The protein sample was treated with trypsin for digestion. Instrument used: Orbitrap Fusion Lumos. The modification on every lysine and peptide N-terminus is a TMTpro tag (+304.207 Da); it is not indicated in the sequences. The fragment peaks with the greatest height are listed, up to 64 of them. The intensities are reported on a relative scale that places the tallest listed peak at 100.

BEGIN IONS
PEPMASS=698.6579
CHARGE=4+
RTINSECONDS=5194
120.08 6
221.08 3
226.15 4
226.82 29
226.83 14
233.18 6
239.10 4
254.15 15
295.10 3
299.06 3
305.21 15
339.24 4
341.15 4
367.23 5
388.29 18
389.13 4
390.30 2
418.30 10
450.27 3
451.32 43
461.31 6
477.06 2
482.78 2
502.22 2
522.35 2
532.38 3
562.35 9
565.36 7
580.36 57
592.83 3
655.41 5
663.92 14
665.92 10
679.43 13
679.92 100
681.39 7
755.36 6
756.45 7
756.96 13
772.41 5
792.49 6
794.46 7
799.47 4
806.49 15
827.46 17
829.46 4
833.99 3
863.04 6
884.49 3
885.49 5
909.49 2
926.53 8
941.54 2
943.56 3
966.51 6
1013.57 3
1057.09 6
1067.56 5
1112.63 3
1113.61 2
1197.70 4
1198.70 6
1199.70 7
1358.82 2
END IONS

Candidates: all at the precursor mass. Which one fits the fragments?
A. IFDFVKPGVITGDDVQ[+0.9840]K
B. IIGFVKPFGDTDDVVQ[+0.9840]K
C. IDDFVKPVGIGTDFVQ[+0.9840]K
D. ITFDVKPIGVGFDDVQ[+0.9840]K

A fits best. Series b and y, matched ions: 17 for A, 5 for B, 6 for C and 7 for D.

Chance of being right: 0.99
Interpreted peaks: 679.92 [b6(2+)]; 580.36 [y2]; 451.32 [y1]; 827.46 [b4]; 806.49 [b9(2+)]; 254.15 [internal-PGV]; 305.21 [whole tag]; 679.43 [y3]; 756.96 [b8(2+)]; 418.30 [b1]; 562.35 [y2-H2O]; 926.53 [b5]; 565.36 [b2]; 794.46 [y4]; 966.51 [y6]; 120.08 [imm. F]; 1057.09 [b14(2+)]; 863.04 [b10(2+)]; 1067.56 [y7]; 367.23 [internal-PGVI]; 389.13 [internal-TGDD]; 799.47 [a4]; 532.38 [internal-VK]; 1358.82 [b6]; 909.49 [y5]; 390.30 [a1]